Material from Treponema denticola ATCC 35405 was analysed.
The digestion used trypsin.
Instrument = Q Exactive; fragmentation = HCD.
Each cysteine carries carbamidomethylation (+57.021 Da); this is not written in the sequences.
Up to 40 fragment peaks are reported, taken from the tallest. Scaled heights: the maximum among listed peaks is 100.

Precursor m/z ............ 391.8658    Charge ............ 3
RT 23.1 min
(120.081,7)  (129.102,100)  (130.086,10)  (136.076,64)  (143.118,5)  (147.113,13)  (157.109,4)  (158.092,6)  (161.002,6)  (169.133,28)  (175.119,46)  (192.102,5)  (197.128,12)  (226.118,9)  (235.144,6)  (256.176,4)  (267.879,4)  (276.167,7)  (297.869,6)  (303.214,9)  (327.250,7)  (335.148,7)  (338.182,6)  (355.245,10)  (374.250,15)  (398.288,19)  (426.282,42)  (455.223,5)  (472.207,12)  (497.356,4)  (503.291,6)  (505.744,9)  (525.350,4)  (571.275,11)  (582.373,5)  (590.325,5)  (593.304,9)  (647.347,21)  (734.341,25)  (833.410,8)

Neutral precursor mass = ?
1172.576 Da; that is (m/z − 1.00728) times 3.

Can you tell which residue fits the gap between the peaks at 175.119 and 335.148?
The match is cysteine (C) with carbamidomethylation: gap 160.029, residue mass 160.031.

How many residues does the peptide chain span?
Residues: 9.

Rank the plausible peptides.
* DKPVYVHCR 98%

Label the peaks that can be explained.
136.076 = Imm-Y; 157.109 = y1-H2O; 158.092 = y1-NH3; 175.119 = y1; 226.118 = b2-H2O; 335.148 = y2; 472.207 = y3; 571.275 = y4; 734.341 = y5; 833.410 = y6
Likely co-fragmented peptide: RVVAVGSEAKR, charge 3, m/z 391.23; its peaks: 256.176 = b2; 303.214 = y2; 355.245 = b3; 374.250 = y3; 426.282 = b4; 503.291 = y4; 525.350 = b5; 582.373 = b6; 590.325 = y5; 647.347 = y6